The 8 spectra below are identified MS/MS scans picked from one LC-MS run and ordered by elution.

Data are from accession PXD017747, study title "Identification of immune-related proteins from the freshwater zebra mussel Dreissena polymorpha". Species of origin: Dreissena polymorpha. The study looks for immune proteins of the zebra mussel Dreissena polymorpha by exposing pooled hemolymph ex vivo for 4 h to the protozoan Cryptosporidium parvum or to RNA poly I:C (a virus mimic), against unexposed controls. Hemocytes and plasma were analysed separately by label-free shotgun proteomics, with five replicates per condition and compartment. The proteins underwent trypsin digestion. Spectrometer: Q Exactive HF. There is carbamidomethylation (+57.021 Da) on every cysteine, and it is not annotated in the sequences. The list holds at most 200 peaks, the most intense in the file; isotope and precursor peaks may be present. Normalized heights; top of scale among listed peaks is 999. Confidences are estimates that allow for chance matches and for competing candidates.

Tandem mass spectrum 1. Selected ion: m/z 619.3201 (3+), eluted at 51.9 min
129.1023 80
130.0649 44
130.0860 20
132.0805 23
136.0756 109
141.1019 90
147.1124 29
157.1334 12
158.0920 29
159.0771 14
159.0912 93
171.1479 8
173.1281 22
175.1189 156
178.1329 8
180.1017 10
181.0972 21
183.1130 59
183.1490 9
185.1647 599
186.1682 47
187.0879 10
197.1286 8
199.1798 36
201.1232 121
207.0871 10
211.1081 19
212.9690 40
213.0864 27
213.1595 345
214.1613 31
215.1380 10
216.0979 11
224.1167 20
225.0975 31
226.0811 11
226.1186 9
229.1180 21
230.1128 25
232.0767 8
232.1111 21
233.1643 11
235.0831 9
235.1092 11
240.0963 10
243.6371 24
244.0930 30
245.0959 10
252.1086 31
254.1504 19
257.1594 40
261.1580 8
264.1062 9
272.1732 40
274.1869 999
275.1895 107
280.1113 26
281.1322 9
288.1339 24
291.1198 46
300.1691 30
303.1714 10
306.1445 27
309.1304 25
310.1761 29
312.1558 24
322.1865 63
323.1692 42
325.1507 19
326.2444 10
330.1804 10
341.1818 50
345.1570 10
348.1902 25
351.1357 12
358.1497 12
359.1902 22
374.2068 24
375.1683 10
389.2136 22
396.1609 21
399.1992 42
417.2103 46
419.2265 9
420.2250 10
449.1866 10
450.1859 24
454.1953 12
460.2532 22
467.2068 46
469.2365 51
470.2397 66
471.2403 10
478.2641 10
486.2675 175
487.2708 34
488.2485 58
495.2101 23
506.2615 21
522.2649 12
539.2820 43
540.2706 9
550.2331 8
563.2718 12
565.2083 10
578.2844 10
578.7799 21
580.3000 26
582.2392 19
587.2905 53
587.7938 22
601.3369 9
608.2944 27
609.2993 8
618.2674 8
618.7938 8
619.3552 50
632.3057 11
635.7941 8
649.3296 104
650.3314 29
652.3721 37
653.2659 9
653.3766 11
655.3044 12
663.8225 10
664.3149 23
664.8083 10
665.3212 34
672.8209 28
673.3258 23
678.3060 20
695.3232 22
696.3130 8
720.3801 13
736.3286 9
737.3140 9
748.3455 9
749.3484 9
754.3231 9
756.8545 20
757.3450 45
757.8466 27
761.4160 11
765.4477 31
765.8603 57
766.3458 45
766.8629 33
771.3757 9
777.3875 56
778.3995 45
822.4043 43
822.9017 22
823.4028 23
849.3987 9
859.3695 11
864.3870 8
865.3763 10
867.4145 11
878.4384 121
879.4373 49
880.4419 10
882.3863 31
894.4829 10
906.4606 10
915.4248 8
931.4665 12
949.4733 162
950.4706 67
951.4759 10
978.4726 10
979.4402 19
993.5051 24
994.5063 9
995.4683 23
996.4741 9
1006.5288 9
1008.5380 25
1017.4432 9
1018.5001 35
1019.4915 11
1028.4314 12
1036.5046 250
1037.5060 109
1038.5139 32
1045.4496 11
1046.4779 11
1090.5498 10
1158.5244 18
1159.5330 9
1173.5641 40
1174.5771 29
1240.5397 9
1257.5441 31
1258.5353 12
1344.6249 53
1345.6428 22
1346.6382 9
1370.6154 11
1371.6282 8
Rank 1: VIIWGNHSATQYPDVR (high)
Theoretical neutral mass: 1854.9377 Da
Share of listed intensity explained: 62%
Precursor neutral mass: 1854.938 Da
Order taken from the database: V1-I2, G5-N6
Identified fragments:
| m/z | ion |
|---|---|
| 175.1189 | y1 |
| 274.1869 | y2 |
| 389.2136 | y3 |
| 486.2675 | y4 |
| 243.6371 | y4^2 |
| 649.3296 | y5 |
| 777.3875 | y6 |
| 878.4384 | y7 |
| 949.4733 | y8 |
| 1036.5046 | y9 |
| 1173.5641 | y10 |
| 587.2905 | y10^2 |
| 1344.6249 | y12 |
| 672.8209 | y12^2 |
| 765.8603 | y13^2 |
| 822.4043 | y14^2 |
| 213.1595 | b2 |
| 326.2444 | b3 |
| 158.0920 | y1-17 |
| 257.1594 | y2-17 |
| 469.2365 | y4-17 |
| 632.3057 | y5-17 |
| 931.4665 | y8-18 |
| 1018.5001 | y9-18 |
| 578.2844 | y10-18^2 |
| 635.7941 | y11-17^2 |
| 756.8545 | y13-18^2 |
| 757.3450 | y13-17^2 |
| 185.1647 | a2 |
| 159.0771 | internal-SA |
| 207.0871 | internal-HS-18 |
| 213.0864 | internal-PD |
| 225.0975 | internal-HS |
| 230.1128 | internal-TQ |
| 252.1086 | internal-NH |
| 272.1732 | internal-IW-28 |
| 300.1691 | internal-IW |
| 309.1304 | internal-GNH |
| 312.1558 | internal-PDV |
| 358.1497 | internal-WGN |
| 396.1609 | internal-GNHS |
| 495.2101 | internal-WGNH |
| 136.0756 | immonium Y |
| 159.0912 | immonium W |
| 186.1682 | a2+i |
| 214.1613 | b2+i |
| 275.1895 | y2+i |
| 487.2708 | y4+i |
| 587.7938 | y10^2+i |
| 650.3314 | y5+i |
| 673.3258 | y12^2+i |
| 757.8466 | y13-17^2+i |
| 822.9017 | y14^2+i |
| 823.4028 | y14^2+2i |
| 879.4373 | y7+i |
| 880.4419 | y7+2i |
| 950.4706 | y8+i |
| 951.4759 | y8+2i |
| 1037.5060 | y9+i |
| 1038.5139 | y9+2i |
| 1174.5771 | y10+i |

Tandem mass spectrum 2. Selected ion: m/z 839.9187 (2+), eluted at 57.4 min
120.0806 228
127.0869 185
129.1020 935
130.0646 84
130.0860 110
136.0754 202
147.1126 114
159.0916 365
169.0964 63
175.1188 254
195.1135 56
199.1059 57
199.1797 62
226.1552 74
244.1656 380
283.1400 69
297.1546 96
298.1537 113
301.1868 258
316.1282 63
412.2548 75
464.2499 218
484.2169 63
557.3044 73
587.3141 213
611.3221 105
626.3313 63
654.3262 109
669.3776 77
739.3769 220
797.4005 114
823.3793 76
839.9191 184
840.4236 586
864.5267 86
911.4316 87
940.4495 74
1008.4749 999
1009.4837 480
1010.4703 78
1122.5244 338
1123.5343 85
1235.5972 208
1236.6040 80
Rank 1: KWELNPGDGAFYGPK (high)
Theoretical neutral mass: 1677.8151 Da
Share of listed intensity explained: 72%
Organism: Dreissena polymorpha
Precursor neutral mass: 1677.823 Da
Order taken from the database: K1-E3, G7-D8, G9-A10
Identified fragments:
| m/z | ion |
|---|---|
| 147.1126 | y1 |
| 244.1656 | y2 |
| 301.1868 | y3 |
| 464.2499 | y4 |
| 611.3221 | y5 |
| 739.3769 | y7 |
| 911.4316 | y9 |
| 1008.4749 | y10 |
| 1122.5244 | y11 |
| 1235.5972 | y12 |
| 557.3044 | b4 |
| 940.4495 | b8 |
| 129.1020 | y1-18 |
| 130.0860 | y1-17 |
| 226.1552 | y2-18 |
| 298.1537 | b2-17 |
| 654.3262 | b5-17 |
| 839.9191 | precursor^2 |
| 316.1282 | internal-WE |
| 120.0806 | immonium F |
| 136.0754 | immonium Y |
| 159.0916 | immonium W |
| 1009.4837 | y10+i |
| 1123.5343 | y11+i |
| 1236.6040 | y12+i |

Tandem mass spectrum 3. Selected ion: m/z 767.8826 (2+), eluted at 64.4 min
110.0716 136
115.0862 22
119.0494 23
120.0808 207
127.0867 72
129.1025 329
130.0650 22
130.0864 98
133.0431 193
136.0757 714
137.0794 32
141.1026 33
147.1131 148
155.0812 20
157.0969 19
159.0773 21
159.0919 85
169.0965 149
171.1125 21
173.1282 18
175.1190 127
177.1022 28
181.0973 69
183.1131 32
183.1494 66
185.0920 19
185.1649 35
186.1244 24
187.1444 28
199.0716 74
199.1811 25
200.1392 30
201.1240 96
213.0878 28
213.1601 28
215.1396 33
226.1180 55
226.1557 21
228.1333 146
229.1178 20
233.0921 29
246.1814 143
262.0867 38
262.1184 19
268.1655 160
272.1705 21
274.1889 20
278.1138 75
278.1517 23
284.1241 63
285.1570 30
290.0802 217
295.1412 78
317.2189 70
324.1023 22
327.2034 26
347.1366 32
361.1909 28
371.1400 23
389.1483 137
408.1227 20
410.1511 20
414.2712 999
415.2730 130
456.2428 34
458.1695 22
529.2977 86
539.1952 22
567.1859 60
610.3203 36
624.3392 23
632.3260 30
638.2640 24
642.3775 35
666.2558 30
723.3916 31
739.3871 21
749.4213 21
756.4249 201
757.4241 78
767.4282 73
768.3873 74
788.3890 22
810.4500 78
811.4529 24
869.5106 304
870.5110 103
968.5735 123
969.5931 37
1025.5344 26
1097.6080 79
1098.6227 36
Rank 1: GGYCEVINLDPAVK (high)
Theoretical neutral mass: 1533.7497 Da
Share of listed intensity explained: 71%
Organism: Dreissena polymorpha
Precursor neutral mass: 1533.751 Da
Order taken from the database: G1-Y3, C4-E5
Identified fragments:
| m/z | ion |
|---|---|
| 147.1131 | y1 |
| 246.1814 | y2 |
| 317.2189 | y3 |
| 414.2712 | y4 |
| 529.2977 | y5 |
| 642.3775 | y6 |
| 756.4249 | y7 |
| 869.5106 | y8 |
| 968.5735 | y9 |
| 278.1138 | b3 |
| 567.1859 | b5 |
| 666.2558 | b6 |
| 129.1025 | y1-18 |
| 130.0864 | y1-17 |
| 539.1952 | a5 |
| 638.2640 | a6 |
| 141.1026 | internal-PA-28 |
| 169.0965 | internal-PA |
| 171.1125 | internal-AV |
| 185.0920 | internal-DP-28 |
| 185.1649 | internal-VI-28 |
| 200.1392 | internal-IN-28 |
| 201.1240 | internal-EV-28 |
| 213.0878 | internal-DP |
| 213.1601 | internal-VI |
| 228.1333 | internal-IN |
| 229.1178 | internal-EV |
| 262.0867 | internal-CE-28 |
| 268.1655 | internal-PAV |
| 284.1241 | internal-DPA |
| 290.0802 | internal-CE |
| 324.1023 | internal-YC |
| 327.2034 | internal-VIN |
| 371.1400 | internal-CEV-18 |
| 389.1483 | internal-CEV |
| 456.2428 | internal-EVIN |
| 133.0431 | immonium C(cam) |
| 136.0757 | immonium Y |
| 137.0794 | immonium Y+i |
| 415.2730 | y4+i |
| 757.4241 | y7+i |
| 870.5110 | y8+i |

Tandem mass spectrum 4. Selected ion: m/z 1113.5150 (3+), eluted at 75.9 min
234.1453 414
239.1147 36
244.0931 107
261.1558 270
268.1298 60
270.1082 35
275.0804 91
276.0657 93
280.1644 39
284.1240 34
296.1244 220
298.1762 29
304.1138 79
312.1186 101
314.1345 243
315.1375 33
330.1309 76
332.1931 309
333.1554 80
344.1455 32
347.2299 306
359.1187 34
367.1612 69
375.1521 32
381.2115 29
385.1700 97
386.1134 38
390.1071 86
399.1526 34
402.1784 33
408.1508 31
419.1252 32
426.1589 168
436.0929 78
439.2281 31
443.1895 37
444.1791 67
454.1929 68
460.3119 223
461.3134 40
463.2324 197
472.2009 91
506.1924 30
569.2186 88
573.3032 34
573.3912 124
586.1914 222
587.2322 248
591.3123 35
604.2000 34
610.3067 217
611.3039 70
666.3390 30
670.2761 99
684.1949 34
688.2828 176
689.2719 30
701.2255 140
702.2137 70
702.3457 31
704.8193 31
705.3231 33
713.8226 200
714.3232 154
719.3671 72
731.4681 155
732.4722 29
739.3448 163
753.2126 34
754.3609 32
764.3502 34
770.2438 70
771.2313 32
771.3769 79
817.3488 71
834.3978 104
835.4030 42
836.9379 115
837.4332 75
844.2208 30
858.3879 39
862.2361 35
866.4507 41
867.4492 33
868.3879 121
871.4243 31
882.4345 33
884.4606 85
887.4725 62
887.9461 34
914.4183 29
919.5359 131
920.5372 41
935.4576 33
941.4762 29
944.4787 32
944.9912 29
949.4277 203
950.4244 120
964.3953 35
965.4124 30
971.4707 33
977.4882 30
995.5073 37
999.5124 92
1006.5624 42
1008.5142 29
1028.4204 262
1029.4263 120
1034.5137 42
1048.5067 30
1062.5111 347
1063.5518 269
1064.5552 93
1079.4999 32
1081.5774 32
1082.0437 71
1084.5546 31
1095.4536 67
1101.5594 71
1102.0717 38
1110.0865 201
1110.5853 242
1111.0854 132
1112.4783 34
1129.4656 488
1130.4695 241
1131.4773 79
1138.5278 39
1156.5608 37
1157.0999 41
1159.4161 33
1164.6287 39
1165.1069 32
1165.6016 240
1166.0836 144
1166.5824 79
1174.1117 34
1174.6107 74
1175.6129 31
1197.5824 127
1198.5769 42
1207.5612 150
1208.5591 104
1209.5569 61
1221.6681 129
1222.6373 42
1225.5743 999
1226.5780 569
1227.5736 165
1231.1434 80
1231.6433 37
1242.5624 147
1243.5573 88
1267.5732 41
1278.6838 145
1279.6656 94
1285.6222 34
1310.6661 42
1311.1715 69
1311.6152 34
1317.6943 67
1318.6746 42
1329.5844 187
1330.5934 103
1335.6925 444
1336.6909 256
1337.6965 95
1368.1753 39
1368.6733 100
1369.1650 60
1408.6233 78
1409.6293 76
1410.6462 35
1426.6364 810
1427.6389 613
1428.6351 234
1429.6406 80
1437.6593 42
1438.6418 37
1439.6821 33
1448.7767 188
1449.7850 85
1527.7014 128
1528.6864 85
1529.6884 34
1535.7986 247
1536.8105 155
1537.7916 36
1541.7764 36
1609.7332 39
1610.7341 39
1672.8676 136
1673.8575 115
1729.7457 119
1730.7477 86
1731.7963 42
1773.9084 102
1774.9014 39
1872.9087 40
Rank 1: EAENCDCLQGFQLTHSLGGGTGSGMGTLLISK (high)
Theoretical neutral mass: 3337.5377 Da
Share of listed intensity explained: 35%
Organism: Dreissena polymorpha
Precursor neutral mass: 3337.523 Da
Order taken from the database: E1-E3, C7-L8, F11-L13, T21-G22, G24-M25, G26-T27, S31-K32
Identified fragments:
| m/z | ion |
|---|---|
| 234.1453 | y2 |
| 347.2299 | y3 |
| 460.3119 | y4 |
| 573.3912 | y5 |
| 731.4681 | y7 |
| 919.5359 | y9 |
| 1006.5624 | y10 |
| 1164.6287 | y12 |
| 1221.6681 | y13 |
| 1278.6838 | y14 |
| 1335.6925 | y15 |
| 1448.7767 | y16 |
| 1535.7986 | y17 |
| 1672.8676 | y18 |
| 836.9379 | y18^2 |
| 1773.9084 | y19 |
| 887.4725 | y19^2 |
| 1081.5774 | y22^2 |
| 1110.0865 | y23^2 |
| 1174.1117 | y24^2 |
| 1310.6661 | y26^2 |
| 1368.1753 | y27^2 |
| 330.1309 | b3 |
| 444.1791 | b4 |
| 604.2000 | b5 |
| 1317.6943 | y15-18 |
| 1318.6746 | y15-17 |
| 999.5124 | y21-17^2 |
| 1101.5594 | y23-17^2 |
| 1165.1069 | y24-18^2 |
| 1165.6016 | y24-17^2 |
| 1439.6821 | y28-17^2 |
| 312.1186 | b3-18 |
| 426.1589 | b4-18 |
| 586.1914 | b5-18 |
| 701.2255 | b6-18 |
| 702.2137 | b6-17 |
| 862.2361 | b7-17 |
| 1159.4161 | b10-18 |
| 1129.4656 | b21-18^2 |
| 333.1554 | internal-QGF |
| 390.1071 | internal-NCD |
| 402.1784 | internal-CLQ |
| 436.0929 | internal-CDC |
| 439.2281 | internal-LTHS |
| 461.3134 | y4+i |
| 732.4722 | y7+i |
| 837.4332 | y18^2+i |
| 920.5372 | y9+i |
| 1110.5853 | y23^2+i |
| 1111.0854 | y23^2+2i |
| 1174.6107 | y24^2+i |
| 1311.1715 | y26^2+i |
| 1336.6909 | y15+i |
| 1337.6965 | y15+2i |
| 1368.6733 | y27^2+i |
| 1369.1650 | y27^2+2i |
| 1449.7850 | y16+i |
| 1536.8105 | y17+i |
| 1673.8575 | y18+i |
| 1774.9014 | y19+i |
Probable second peptide in the scan: KSDLFQDDLYPDTASDTPSLTCEEFMAGGK (3+), giving y3 261.1558, y4 332.1931, y5 463.2324, b5 591.3123, y6 610.3067, y7 739.3448, b7 834.3978, y8 868.3879, b8 949.4277, y9 1028.4204, b9 1062.5111, b10 1225.5743, y12 1329.5844, y13 1426.6364, b12 1437.6593, b14 1609.7332, y16 1729.7457

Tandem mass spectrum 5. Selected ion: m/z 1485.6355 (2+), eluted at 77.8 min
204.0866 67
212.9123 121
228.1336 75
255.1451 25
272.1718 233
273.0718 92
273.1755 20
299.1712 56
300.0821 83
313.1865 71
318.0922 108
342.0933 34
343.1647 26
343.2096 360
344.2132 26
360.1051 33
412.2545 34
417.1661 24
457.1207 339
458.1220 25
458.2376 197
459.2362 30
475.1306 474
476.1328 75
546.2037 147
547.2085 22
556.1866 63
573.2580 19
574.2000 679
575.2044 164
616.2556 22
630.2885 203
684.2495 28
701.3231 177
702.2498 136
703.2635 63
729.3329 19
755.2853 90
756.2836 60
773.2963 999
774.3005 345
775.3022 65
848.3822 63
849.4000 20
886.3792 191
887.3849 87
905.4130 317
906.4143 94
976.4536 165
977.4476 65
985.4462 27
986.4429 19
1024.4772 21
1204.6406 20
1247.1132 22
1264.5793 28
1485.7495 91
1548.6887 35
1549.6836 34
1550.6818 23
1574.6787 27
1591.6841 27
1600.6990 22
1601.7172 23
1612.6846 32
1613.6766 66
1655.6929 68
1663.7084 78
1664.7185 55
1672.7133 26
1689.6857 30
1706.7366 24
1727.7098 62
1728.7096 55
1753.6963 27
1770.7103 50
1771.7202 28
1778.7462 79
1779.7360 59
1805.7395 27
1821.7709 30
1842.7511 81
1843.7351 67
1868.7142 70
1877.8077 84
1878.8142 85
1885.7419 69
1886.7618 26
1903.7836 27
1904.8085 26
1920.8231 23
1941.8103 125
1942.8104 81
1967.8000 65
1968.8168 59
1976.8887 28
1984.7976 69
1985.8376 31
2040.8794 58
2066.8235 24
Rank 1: CDDSDVAALVVDNGSGMCKAGFAGDDAPR (fairly high)
Theoretical neutral mass: 2969.2590 Da
Share of listed intensity explained: 23%
Organism: Dreissena polymorpha
Precursor neutral mass: 2969.256 Da
Order taken from the database: C1-M17, C18-K19, P28-R29
Identified fragments:
| m/z | ion |
|---|---|
| 272.1718 | y2 |
| 343.2096 | y3 |
| 458.2376 | y4 |
| 573.2580 | y5 |
| 630.2885 | y6 |
| 701.3231 | y7 |
| 848.3822 | y8 |
| 905.4130 | y9 |
| 976.4536 | y10 |
| 1264.5793 | y12 |
| 255.1451 | y2-17 |
| 1689.6857 | b17-17 |
| 300.0821 | internal-DDS-18 |
| 318.0922 | internal-DDS |
| 273.1755 | y2+i |
| 344.2132 | y3+i |
| 906.4143 | y9+i |

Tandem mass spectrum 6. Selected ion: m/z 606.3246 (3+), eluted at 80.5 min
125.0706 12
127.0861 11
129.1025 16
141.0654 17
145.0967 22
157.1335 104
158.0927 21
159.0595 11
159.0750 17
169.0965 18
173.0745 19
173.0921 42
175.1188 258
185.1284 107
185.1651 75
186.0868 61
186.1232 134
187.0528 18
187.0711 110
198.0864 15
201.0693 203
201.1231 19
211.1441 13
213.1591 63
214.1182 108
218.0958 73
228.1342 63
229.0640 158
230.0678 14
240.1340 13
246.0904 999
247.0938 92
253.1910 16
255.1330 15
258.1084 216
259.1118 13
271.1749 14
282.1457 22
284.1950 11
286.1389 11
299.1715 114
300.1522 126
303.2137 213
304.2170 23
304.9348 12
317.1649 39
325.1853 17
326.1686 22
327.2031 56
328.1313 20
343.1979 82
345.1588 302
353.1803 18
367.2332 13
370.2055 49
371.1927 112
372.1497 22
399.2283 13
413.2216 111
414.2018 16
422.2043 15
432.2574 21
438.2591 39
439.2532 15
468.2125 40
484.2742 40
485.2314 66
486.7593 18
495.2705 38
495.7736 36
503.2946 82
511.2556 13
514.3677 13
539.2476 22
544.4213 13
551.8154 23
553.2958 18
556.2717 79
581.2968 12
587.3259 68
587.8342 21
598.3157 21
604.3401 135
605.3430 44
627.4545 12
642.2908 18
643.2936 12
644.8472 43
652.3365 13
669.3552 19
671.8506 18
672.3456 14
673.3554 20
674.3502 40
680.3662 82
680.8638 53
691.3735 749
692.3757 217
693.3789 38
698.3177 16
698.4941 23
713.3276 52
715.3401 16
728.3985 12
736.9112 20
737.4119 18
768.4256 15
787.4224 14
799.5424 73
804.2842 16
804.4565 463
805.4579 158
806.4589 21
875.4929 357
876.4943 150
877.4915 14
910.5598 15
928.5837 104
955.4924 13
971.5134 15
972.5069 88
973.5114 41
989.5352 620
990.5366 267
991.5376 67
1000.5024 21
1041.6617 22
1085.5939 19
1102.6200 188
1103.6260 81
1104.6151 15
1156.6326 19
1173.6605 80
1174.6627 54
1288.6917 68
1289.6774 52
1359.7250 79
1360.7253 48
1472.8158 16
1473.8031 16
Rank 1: MNVLADALNAISTAEKR (high)
Theoretical neutral mass: 1815.9513 Da
Share of listed intensity explained: 82%
Organism: Dreissena polymorpha
Precursor neutral mass: 1815.952 Da
Order taken from the database: M1-N2
Identified fragments:
| m/z | ion |
|---|---|
| 175.1188 | y1 |
| 303.2137 | y2 |
| 432.2574 | y3 |
| 503.2946 | y4 |
| 604.3401 | y5 |
| 691.3735 | y6 |
| 804.4565 | y7 |
| 875.4929 | y8 |
| 989.5352 | y9 |
| 495.2705 | y9^2 |
| 1102.6200 | y10 |
| 551.8154 | y10^2 |
| 1173.6605 | y11 |
| 587.3259 | y11^2 |
| 1288.6917 | y12 |
| 644.8472 | y12^2 |
| 1359.7250 | y13 |
| 680.3662 | y13^2 |
| 1472.8158 | y14 |
| 736.9112 | y14^2 |
| 246.0904 | b2 |
| 345.1588 | b3 |
| 715.3401 | b7 |
| 158.0927 | y1-17 |
| 673.3554 | y6-18 |
| 674.3502 | y6-17 |
| 787.4224 | y7-17 |
| 972.5069 | y9-17 |
| 486.7593 | y9-17^2 |
| 1085.5939 | y10-17 |
| 1156.6326 | y11-17 |
| 671.8506 | y13-17^2 |
| 728.3985 | y14-17^2 |
| 229.0640 | b2-17 |
| 328.1313 | b3-17 |
| 698.3177 | b7-17 |
| 218.0958 | a2 |
| 317.1649 | a3 |
| 145.0967 | internal-TA-28 |
| 157.1335 | internal-LA-28 |
| 159.0750 | internal-AD-28 |
| 173.0921 | internal-TA |
| 185.1284 | internal-LA |
| 185.1651 | internal-VL-28 |
| 186.0868 | internal-NA |
| 186.1232 | internal-NV-28 |
| 187.0711 | internal-AD |
| 201.1231 | internal-IS |
| 213.1591 | internal-VL |
| 214.1182 | internal-NV |
| 228.1342 | internal-LN |
| 258.1084 | internal-ADA |
| 284.1950 | internal-VLA |
| 299.1715 | internal-ALN |
| 327.2031 | internal-NVL |
| 370.2055 | internal-ALNA |
| 371.1927 | internal-LADA |
| 230.0678 | b2-17+i |
| 247.0938 | b2+i |
| 259.1118 | internal-ADA+i |
| 304.2170 | y2+i |
| 495.7736 | y9^2+i |
| 605.3430 | y5+i |
| 680.8638 | y13^2+i |
| 692.3757 | y6+i |
| 693.3789 | y6+2i |
| 737.4119 | y14^2+i |
| 805.4579 | y7+i |
| 806.4589 | y7+2i |
| 876.4943 | y8+i |
| 877.4915 | y8+2i |
| 973.5114 | y9-17+i |
| 990.5366 | y9+i |
| 991.5376 | y9+2i |
| 1103.6260 | y10+i |
| 1174.6627 | y11+i |
| 1360.7253 | y13+i |

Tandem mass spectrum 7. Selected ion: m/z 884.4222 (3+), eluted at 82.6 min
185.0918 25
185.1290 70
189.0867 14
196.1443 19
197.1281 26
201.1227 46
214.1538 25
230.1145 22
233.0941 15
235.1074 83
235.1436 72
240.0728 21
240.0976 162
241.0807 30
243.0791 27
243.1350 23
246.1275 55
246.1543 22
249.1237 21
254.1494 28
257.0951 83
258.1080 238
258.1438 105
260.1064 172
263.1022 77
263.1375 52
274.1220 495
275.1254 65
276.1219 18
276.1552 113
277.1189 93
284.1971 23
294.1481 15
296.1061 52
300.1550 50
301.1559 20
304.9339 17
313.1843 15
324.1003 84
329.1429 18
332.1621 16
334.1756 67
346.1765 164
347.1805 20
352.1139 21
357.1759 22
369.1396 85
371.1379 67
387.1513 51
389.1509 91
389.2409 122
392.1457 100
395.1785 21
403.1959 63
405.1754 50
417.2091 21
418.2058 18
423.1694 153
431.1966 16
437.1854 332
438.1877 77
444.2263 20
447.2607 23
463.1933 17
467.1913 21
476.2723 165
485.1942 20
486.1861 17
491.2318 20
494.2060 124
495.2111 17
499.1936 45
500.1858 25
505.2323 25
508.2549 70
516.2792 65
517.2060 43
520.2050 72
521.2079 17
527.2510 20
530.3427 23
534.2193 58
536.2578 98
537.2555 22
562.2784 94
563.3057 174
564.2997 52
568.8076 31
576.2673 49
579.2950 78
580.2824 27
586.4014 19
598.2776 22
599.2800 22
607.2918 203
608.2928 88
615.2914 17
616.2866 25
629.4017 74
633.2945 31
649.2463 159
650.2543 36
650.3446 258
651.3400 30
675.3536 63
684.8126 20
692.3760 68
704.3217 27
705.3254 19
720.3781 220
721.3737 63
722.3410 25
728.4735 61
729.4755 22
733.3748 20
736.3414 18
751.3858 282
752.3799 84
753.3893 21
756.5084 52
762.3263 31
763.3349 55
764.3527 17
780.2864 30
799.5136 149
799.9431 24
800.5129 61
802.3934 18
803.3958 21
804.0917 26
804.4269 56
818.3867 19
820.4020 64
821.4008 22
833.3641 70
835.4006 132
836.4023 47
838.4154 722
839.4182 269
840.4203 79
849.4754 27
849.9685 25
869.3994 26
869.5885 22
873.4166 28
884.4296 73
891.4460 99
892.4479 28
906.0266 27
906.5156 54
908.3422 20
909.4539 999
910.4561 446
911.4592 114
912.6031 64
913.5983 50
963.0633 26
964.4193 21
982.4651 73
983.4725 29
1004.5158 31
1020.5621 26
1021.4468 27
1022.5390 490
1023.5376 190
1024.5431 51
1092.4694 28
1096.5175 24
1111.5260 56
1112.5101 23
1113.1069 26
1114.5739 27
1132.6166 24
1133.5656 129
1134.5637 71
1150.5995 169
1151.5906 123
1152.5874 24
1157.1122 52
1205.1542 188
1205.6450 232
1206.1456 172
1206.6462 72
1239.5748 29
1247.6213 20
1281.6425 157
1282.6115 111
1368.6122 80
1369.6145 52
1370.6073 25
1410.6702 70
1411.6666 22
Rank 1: LCYVALDFEQEM(ox)RTAASSSSLEK (fairly high)
Theoretical neutral mass: 2650.2255 Da
Share of listed intensity explained: 28%
Organism: Dreissena polymorpha
Precursor neutral mass: 2650.245 Da
Order taken from the database: L1-C2, R13-S17, E22-K23
Identified fragments:
| m/z | ion |
|---|---|
| 276.1552 | y2 |
| 389.2409 | y3 |
| 476.2723 | y4 |
| 563.3057 | y5 |
| 650.3446 | y6 |
| 568.8076 | y11^2 |
| 274.1220 | b2 |
| 437.1854 | b3 |
| 536.2578 | b4 |
| 607.2918 | b5 |
| 720.3781 | b6 |
| 835.4006 | b7 |
| 982.4651 | b8 |
| 1111.5260 | b9 |
| 1239.5748 | b10 |
| 1368.6122 | b11 |
| 258.1438 | y2-18 |
| 246.1275 | a2 |
| 579.2950 | a5 |
| 230.1145 | internal-AAS |
| 284.1971 | internal-VAL |
| 300.1550 | internal-ALD |
| 334.1756 | internal-YVA |
| 369.1396 | internal-EQE-18 |
| 387.1513 | internal-EQE |
| 392.1457 | internal-DFE |
| 405.1754 | internal-FEQ |
| 423.1694 | internal-CYV |
| 447.2607 | internal-YVAL |
| 494.2060 | internal-CYVA |
| 505.2323 | internal-LDFE |
| 520.2050 | internal-DFEQ |
| 534.2193 | internal-FEQE |
| 275.1254 | b2+i |
| 301.1559 | internal-ALD+i |
| 438.1877 | b3+i |
| 495.2111 | internal-CYVA+i |
| 521.2079 | internal-DFEQ+i |
| 608.2928 | b5+i |
| 836.4023 | b7+i |
| 983.4725 | b8+i |
| 1369.6145 | b11+i |
| 1370.6073 | b11+2i |

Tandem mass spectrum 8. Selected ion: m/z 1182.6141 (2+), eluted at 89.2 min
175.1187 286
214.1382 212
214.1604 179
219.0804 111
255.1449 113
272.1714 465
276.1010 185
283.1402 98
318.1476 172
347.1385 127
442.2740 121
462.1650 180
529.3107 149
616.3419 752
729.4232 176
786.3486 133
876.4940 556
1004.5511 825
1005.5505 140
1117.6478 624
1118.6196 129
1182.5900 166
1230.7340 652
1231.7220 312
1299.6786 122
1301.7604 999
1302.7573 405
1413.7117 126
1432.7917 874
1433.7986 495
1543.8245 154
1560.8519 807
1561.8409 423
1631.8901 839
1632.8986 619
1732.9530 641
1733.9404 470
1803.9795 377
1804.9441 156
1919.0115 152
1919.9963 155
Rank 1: VAM(ox)QDATAQMALLQFISSGLPR (fairly high)
Theoretical neutral mass: 2363.1977 Da
Share of listed intensity explained: 83%
Precursor neutral mass: 2363.214 Da
Order taken from the database: V1-M3, G19-L20
Identified fragments:
| m/z | ion |
|---|---|
| 175.1187 | y1 |
| 272.1714 | y2 |
| 442.2740 | y4 |
| 529.3107 | y5 |
| 616.3419 | y6 |
| 729.4232 | y7 |
| 876.4940 | y8 |
| 1004.5511 | y9 |
| 1117.6478 | y10 |
| 1230.7340 | y11 |
| 1301.7604 | y12 |
| 1432.7917 | y13 |
| 1560.8519 | y14 |
| 1631.8901 | y15 |
| 1732.9530 | y16 |
| 1803.9795 | y17 |
| 1919.0115 | y18 |
| 318.1476 | b3 |
| 255.1449 | y2-17 |
| 1543.8245 | y14-17 |
| 786.3486 | b8-18 |
| 219.0804 | internal-AM(ox) |
| 276.1010 | internal-M(ox)Q |
| 347.1385 | internal-AM(ox)Q |
| 462.1650 | internal-AM(ox)QD |
| 1005.5505 | y9+i |
| 1302.7573 | y12+i |
| 1433.7986 | y13+i |
| 1632.8986 | y15+i |